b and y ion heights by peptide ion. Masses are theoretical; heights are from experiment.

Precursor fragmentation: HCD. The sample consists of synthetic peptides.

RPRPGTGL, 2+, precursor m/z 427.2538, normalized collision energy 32
132.1019 = 18 <y1>
189.1234 = 28 <y2>
254.1611 = 20 <b2>
282.6719 = 4 <b5(2+)>
290.1711 = 4 <y3>
333.1957 = 5 <b6(2+)>
349.2032 = 5 <y7(2+)>
361.7065 = 11 <b7(2+)>
410.2623 = 7 <b3>
444.2453 = 24 <y5>
600.3464 = 8 <y6>
697.3992 = 100 <y7>

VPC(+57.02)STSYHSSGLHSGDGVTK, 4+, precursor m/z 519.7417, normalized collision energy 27
147.1128 = 12 <y1>
197.1284 = 9 <b2>
248.1605 = 7 <y2>
357.1591 = 3 <b3>
400.6985 = 6 <y8(2+)>
404.2504 = 5 <y4>
427.8776 = 10 <y13(3+)>
466.7002 = 5 <b8(2+)>
471.8787 = 9 <b13(3+)>
482.2320 = 3 <y14(3+)>
511.2427 = 12 <y15(3+)>
519.2773 = 7 <y5>
529.2673 = 7 <y11(2+)>
572.7833 = 21 <y12(2+)>
573.9359 = 14 <y17(3+)>
576.2988 = 6 <y6>
577.2460 = 3 <b17(3+)>
610.2688 = 3 <b18(3+)>
627.2795 = 51 <y18(3+)>
638.7850 = 5 <b12(2+)>
641.3127 = 7 <y13(2+)>
659.6304 = 100 <y19(3+)>
663.3308 = 17 <y7>
722.8444 = 4 <y14(2+)>
800.3897 = 3 <y8>
816.8843 = 3 <y16(2+)>
860.4003 = 8 <y17(2+)>
865.3654 = 2 <b17(2+)>
940.4156 = 5 <y18(2+)>

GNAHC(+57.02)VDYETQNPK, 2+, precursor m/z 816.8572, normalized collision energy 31
147.1128 = 13 <y1>
172.0717 = 17 <b2>
243.1088 = 7 <b3>
244.1656 = 100 <y2>
358.2085 = 28 <y3>
380.1677 = 47 <b4>
486.2671 = 11 <y4>
540.1984 = 42 <b5>
574.2273 = 5 <b10(2+)>
587.3148 = 23 <y5>
639.2668 = 23 <b6>
695.8065 = 73 <y11(2+)>
716.3574 = 14 <y6>
731.3250 = 18 <y12(2+)>
754.2937 = 26 <b7>
879.4207 = 32 <y7>
917.3571 = 17 <b8>
994.4476 = 43 <y8>
1046.3997 = 29 <b9>
1093.5160 = 44 <y9>
1147.4473 = 20 <b10>
1253.5466 = 79 <y10>
1275.5059 = 11 <b11>
1389.5488 = 29 <b12>
1390.6056 = 11 <y11>

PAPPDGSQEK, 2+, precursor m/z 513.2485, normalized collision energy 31
147.1128 = 2 <y1>
169.0972 = 10 <b2>
380.6772 = 6 <y7(2+)>
429.2036 = 100 <y8(2+)>
548.2675 = 1 <y5>
663.2944 = 4 <y6>
760.3472 = 12 <y7>
857.4000 = 13 <y8>
928.4371 = 1 <y9>

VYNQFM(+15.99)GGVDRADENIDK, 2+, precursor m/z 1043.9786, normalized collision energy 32
147.1128 = 40 <y1>
262.1397 = 100 <y2>
263.1390 = 64 <b2>
375.2238 = 34 <y3>
377.1819 = 32 <b3>
489.2667 = 32 <y4>
505.2405 = 40 <b4>
618.3093 = 42 <y5>
652.3090 = 18 <b5>
733.3363 = 13 <y6>
791.8619 = 12 <y14(2+)>
855.8912 = 13 <y15(2+)>
856.8703 = 16 <b15(2+)>
912.9127 = 32 <y16(2+)>
913.4124 = 30 <b16(2+)>
960.4745 = 33 <y8>
994.4443 = 13 <y17(2+)>
1075.5015 = 14 <y9>
1231.5913 = 12 <y11>
1288.6128 = 51 <y12>
1354.6208 = 13 <b12>
1435.6482 = 19 <y13>
1469.6478 = 23 <b13>
1824.8181 = 10 <y16>
1825.8174 = 11 <b16>

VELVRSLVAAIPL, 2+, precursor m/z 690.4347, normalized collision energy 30
132.1019 = 1 <y1>
229.1547 = 100 <y2>
342.2024 = 1 <b3>
342.2387 = 2 <y3>
399.2476 = 1 <b7(2+)>
441.2708 = 1 <b4>
448.7818 = 2 <b8(2+)>
484.3004 = 5 <b9(2+)>
519.8190 = 2 <b10(2+)>
597.3719 = 1 <b5>
684.4039 = 1 <b6>
797.4880 = 1 <b7>
896.5564 = 2 <b8>
967.5935 = 4 <b9>
1038.6306 = 23 <b10>
1151.7147 = 49 <b11>

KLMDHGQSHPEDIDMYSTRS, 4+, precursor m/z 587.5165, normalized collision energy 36
106.0499 = 6 <y1>
225.6190 = 3 <y4(2+)>
242.1863 = 3 <b2>
262.1510 = 3 <y2>
307.1506 = 6 <y5(2+)>
313.1600 = 2 <b5(2+)>
363.1987 = 23 <y3>
373.2268 = 2 <b3>
420.8645 = 1 <b11(3+)>
450.2307 = 100 <y4>
459.2068 = 14 <b12(3+)>
486.7264 = 2 <y8(2+)>
488.2537 = 10 <b4>
517.7454 = 8 <b9(2+)>
535.2438 = 8 <b14(3+)>
613.2940 = 68 <y5>
625.3126 = 4 <b5>
630.7932 = 5 <b11(2+)>
657.2875 = 4 <y11(2+)>
688.3066 = 25 <b12(2+)>
744.3345 = 19 <y6>
744.8486 = 7 <b13(2+)>
802.3621 = 49 <b14(2+)>
810.3927 = 2 <b7>
859.3615 = 12 <y7>
861.8730 = 2 <y15(2+)>
867.8823 = 7 <b15(2+)>
897.4247 = 2 <b8>
972.4455 = 1 <y8>
1034.4836 = 9 <b9>
1087.4724 = 2 <y9>

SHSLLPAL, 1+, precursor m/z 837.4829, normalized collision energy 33
225.0982 = 60 <b2>
300.1918 = 27 <y3>
312.1302 = 56 <b3>
413.2758 = 8 <y4>
425.2143 = 100 <b4>
538.2984 = 74 <b5>
706.3882 = 5 <b7>

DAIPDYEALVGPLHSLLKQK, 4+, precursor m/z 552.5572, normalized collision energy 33
147.1128 = 14 <y1>
187.0713 = 37 <b2>
275.1714 = 15 <y2>
300.1554 = 20 <b3>
403.2664 = 12 <y3>
427.2664 = 11 <y7(2+)>
483.8084 = 1 <y8(2+)>
516.3504 = 3 <y4>
532.3348 = 22 <y9(2+)>
560.8455 = 100 <y10(2+)>
610.3797 = 71 <y11(2+)>
629.4344 = 4 <y5>
636.6912 = 39 <y17(3+)>
666.9218 = 27 <y12(2+)>
674.3859 = 4 <y18(3+)>
675.2985 = 3 <b6>
702.4403 = 34 <y13(2+)>
716.4665 = 20 <y6>
766.9616 = 14 <y14(2+)>
804.3410 = 5 <b7>
848.4932 = 20 <y15(2+)>
853.5254 = 16 <y7>
875.3781 = 8 <b8>
906.0067 = 18 <y16(2+)>
966.6095 = 2 <y8>
1063.6622 = 7 <y9>
1120.6837 = 17 <y10>
1219.7521 = 5 <y11>

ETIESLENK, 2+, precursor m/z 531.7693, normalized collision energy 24
147.1128 = 6 <y1>
231.0975 = 16 <b2>
261.1557 = 22 <y2>
344.1816 = 3 <b3>
360.1821 = 2 <y6(2+)>
390.1983 = 24 <y3>
416.7242 = 24 <y7(2+)>
467.2480 = 4 <y8(2+)>
473.2242 = 3 <b4>
503.2824 = 23 <y4>
560.2562 = 1 <b5>
590.3144 = 100 <y5>
719.3570 = 94 <y6>
802.3829 = 1 <b7>
832.4411 = 41 <y7>
933.4888 = 4 <y8>